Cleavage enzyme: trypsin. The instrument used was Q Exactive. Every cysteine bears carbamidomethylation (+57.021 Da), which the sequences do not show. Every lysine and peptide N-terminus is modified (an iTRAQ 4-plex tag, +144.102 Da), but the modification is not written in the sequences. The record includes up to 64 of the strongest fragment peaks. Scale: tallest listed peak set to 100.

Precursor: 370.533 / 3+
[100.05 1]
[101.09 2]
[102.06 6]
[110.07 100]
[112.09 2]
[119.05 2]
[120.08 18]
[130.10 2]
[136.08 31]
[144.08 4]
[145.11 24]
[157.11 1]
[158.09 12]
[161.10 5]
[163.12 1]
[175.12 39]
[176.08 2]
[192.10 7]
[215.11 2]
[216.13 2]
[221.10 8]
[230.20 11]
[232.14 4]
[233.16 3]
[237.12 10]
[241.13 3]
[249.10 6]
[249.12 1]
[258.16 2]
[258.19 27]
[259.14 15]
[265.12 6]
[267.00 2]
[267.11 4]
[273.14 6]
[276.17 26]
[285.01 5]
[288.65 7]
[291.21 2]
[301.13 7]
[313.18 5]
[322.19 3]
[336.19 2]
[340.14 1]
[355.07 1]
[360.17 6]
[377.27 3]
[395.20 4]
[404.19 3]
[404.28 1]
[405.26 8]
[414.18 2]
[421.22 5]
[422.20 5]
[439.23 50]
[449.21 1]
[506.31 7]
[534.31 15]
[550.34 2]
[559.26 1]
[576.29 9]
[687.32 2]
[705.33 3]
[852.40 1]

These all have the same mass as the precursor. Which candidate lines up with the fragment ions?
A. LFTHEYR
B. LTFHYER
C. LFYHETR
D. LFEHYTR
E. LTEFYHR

D
Matches (b and y ions) = 7 for A, 5 for B, 6 for C, 11 for D and 3 for E.

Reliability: secure, 99%
Ions assigned: 175.12 y1 | 276.17 y2 | 439.23 y3 | 576.29 y4 | 288.65 y4²⁺ | 705.33 y5 | 852.40 y6 | 258.19 b1 | 405.26 b2 | 534.31 b3 | 336.19 b4²⁺ | 157.11 y1-H2O | 158.09 y1-NH3 | 258.16 y2-H2O | 259.14 y2-NH3 | 421.22 y3-H2O | 422.20 y3-NH3 | 559.26 y4-NH3 | 687.32 y5-H2O | 230.20 a1 | 377.27 a2 | 506.31 a3 | 237.12 int YT-CO | 249.10 int EH-H2O | 265.12 int YT | 267.11 int EH | 273.14 int HY-CO | 301.13 int HY | 414.18 int FEH | 102.06 Imm-E | 110.07 Imm-H | 112.09 Imm-R-NH3 | 120.08 Imm-F | 136.08 Imm-Y | 145.11 tag ion